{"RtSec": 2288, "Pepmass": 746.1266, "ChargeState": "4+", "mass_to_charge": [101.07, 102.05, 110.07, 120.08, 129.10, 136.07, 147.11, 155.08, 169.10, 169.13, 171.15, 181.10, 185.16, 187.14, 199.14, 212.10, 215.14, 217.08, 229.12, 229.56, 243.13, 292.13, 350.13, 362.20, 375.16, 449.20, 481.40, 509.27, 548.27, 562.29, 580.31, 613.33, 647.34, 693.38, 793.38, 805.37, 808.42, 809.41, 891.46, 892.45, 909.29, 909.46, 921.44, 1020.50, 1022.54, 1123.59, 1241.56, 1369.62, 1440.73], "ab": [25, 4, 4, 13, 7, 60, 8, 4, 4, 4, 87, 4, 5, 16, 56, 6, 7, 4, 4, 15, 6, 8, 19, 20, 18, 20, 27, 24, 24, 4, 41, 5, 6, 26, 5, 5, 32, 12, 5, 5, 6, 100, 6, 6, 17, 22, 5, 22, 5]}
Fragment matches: 147.11 (y1 +K); 362.20 (y3 +NT); 509.27 (y4 +F); 580.31 (y5 +A); 693.38 (y6 +L); 808.42 (y7 +D); 909.46 (y8 +T); 1022.54 (y9 +I); 1123.59 (y10 +T); 199.14 (b2 +VV); 548.27 (b5 +ADY); 647.34 (b6 +V); 129.10 (y1-H2O); 562.29 (y5-H2O); 891.46 (y8-H2O); 921.44 (b16-NH3++); 171.15 (a2); 187.14 (internal-TI-CO); 215.14 (internal-TI); 217.08 (internal-TD); 229.12 (internal-EV); 243.13 (internal-LE); 292.13 (internal-QY); 350.13 (internal-ADY); 449.20 (internal-VADY); 101.07 (immonium Q); 102.05 (immonium E); 110.07 (immonium H); 120.08 (immonium F); 136.07 (immonium Y)
Peptide matches:
1. VVADYVLENAHEVQYQTITDLAFNTK | probable, 90%
Modifications: none | Chemical formula: C134H205N33O44 | Monoisotopic mass: 2980.4818 Da | Error: -1.5 ppm | Matched intensity: 80% | Backbone bonds with an ion: 12 of 25 | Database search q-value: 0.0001 | Protein: Transcriptional regulator, RpiR family (VC_1775, Q9KR68) | Taxon: Vibrio cholerae | Precursor neutral mass: 2980.477 Da

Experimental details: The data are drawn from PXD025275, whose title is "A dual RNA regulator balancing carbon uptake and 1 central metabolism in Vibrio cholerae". This one is from Vibrio cholerae O1 biovar El Tor str. N16961. The peptides result from digestion with trypsin. MS2 spectra: HCD, acquired on Q Exactive Plus.